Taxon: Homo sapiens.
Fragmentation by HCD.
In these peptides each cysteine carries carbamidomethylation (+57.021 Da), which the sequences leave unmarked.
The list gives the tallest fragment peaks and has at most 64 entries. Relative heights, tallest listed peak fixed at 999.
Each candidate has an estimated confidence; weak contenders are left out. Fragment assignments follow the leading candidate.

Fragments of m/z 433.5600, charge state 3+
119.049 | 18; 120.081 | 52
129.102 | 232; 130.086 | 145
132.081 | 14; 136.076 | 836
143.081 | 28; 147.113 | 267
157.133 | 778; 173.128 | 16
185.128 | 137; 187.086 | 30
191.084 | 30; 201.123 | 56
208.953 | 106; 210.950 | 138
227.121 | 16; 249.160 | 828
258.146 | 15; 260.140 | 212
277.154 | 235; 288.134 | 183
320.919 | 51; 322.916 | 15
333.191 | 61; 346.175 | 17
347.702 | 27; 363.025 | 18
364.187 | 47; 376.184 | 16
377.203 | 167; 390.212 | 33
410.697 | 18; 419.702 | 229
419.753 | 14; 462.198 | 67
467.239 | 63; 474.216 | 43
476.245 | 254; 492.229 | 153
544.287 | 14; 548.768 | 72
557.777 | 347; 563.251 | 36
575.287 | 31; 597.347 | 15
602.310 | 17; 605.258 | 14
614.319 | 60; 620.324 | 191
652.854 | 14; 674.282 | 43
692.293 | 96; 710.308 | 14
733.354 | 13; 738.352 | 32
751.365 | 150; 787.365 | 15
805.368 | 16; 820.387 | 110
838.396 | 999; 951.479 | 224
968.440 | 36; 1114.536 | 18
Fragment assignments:
ion	m/z
y_1-H2O	129.102
y_1-NH3	130.086
imm Y	136.076
y_1	147.113
a_2	157.133
internal-LS-CO	173.128
b_2	185.128
internal-LS	201.123
internal-LY-CO	249.160
y_2-H2O	258.146
internal-LY	277.154
internal-YLS-H2O	346.175
internal-YLS	364.187
y_6^2+	376.184
y_3	377.203
y_7-H2O^2+	410.697
y_7^2+	419.702
internal-SMKD	462.198
y_8-H2O^2+	467.239
y_4-H2O	474.216
y_8^2+	476.245
y_4	492.229
y_9-H2O^2+	548.768
y_9^2+	557.777
y_5-H2O	602.310
y_10^2+	614.319
y_5	620.324
y_6-H2O	733.354
y_6	751.365
y_7-H2O	820.387
y_7	838.396
y_8	951.479
y_9	1114.536
Proposed sequence: ALYLSMKDTEK
Certainty: near certain
Modified residues: none; Precursor error: -0.5 ppm; Matched intensity: 83%; Bond coverage: 9 of 10; From protein: Pleckstrin (PLEK, P08567); Protein positions: 128-138; Observed mass: 1297.658 Da; Order not fixed by the main ion series: T9-E10